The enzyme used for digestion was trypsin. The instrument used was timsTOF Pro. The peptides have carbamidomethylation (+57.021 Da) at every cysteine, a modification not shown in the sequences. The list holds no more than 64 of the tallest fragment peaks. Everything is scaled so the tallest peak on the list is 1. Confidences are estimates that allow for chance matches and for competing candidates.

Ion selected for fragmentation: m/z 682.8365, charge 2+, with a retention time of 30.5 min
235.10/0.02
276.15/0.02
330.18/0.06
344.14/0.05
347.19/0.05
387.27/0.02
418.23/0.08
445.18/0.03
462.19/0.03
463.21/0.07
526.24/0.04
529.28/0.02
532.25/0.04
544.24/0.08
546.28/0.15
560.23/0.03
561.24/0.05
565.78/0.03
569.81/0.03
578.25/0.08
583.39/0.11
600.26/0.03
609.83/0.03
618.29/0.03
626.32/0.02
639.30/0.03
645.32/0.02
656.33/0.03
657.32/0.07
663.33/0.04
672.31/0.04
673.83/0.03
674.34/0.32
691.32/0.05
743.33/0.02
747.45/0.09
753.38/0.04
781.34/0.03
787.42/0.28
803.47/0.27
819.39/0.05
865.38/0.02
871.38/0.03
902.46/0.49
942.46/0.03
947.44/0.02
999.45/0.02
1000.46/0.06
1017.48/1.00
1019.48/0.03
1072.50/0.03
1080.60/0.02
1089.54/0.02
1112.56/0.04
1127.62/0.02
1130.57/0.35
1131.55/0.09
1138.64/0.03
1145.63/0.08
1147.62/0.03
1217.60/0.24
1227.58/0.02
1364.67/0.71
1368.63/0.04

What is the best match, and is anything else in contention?
#1 FSIDDLQQAAEK	very strong

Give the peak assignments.
1017.48 (y9) | 902.46 (y8) | 1130.57 (y10) | 674.34 (y6) | 787.42 (y7) | 1217.60 (y11) | 546.28 (y5) | 578.25 (b5) | 418.23 (y4) | 463.21 (b4) | 657.32 (y6-NH3) | 1000.46 (b9-H2O) | 330.18 (b3-H2O) | 691.32 (b6) | 819.39 (b7) | 347.19 (y3) | 344.14 (internal IDD) | 1112.56 (y10-H2O) | 663.33 (a6) | 565.78 (y10^2) | 656.33 (y6-H2O) | 673.83 (precursor-H2O^2) | 560.23 (b5-H2O) | 1072.50 (b10-NH3) | 1089.54 (b10) | 999.45 (y9-H2O) | 947.44 (b8) | 235.10 (b2) | 276.15 (y2)

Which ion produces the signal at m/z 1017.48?
m/z 1017.48 represents y9, namely the last 9 residues (DDLQQAAEK), charge 1+.

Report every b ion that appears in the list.
b2, b4, b5, b6, b7, b8 and b10.